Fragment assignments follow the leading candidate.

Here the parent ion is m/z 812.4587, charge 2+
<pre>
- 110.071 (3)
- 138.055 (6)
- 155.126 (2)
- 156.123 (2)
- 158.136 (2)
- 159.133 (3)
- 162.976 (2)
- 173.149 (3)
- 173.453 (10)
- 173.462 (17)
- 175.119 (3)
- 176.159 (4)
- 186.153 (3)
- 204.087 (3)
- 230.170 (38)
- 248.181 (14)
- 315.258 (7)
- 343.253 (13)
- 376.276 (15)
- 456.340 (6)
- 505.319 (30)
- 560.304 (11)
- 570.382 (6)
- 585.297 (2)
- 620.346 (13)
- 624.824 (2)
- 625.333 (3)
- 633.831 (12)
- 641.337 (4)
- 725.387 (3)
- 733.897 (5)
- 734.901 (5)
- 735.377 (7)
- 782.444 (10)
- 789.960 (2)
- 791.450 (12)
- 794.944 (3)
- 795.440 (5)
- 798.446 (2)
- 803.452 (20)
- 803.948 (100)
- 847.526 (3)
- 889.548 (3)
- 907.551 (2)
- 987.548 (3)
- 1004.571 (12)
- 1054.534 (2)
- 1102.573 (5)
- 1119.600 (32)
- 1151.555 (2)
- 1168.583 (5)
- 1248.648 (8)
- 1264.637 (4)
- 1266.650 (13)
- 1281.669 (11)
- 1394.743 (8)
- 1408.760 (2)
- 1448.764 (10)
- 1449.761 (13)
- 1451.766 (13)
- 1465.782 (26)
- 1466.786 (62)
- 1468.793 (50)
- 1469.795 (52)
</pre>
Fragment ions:
803.948	precursor-NH3^2+
230.170	cleaved tag
1119.600	b7
505.319	y2
803.452	precursor-H2O^2+
376.276	y1
620.346	y3
343.253	b1
1004.571	b6
1281.669	y8
560.304	b7^2+
1248.648	b8
315.258	a1
735.377	y4
456.340	b2
570.382	b3
1168.583	y7
1102.573	b7-NH3
641.337	y8^2+
1264.637	y8-NH3
987.548	b6-NH3
889.548	b5
624.824	b8^2+
1054.534	y6
1151.555	y7-NH3
Matches:
#1 [TMT6plex]-IINYRDDEK[TMT6plex] (secure, 99%)
Modifications: a TMT 6/10/11-plex tag on the N-terminus and a TMT 6/10/11-plex tag on K9
Explained intensity: 47%
Backbone bonds with an ion: 7 of 8
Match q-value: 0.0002
Protein match: Ubiquitin carboxyl-terminal hydrolase 7 (USP7, Q93009)
Position in protein: 140-148
Species: Homo sapiens

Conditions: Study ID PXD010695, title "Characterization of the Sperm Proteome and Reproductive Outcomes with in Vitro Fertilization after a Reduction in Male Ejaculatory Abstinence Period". The sample originates from Homo sapiens. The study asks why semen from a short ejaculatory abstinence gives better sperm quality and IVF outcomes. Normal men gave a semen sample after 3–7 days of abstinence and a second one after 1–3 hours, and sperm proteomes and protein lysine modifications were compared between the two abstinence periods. Sample conditions: material: sperm from semen; clinical group: normal. Protease used: trypsin. Acquired on Orbitrap Fusion with HCD.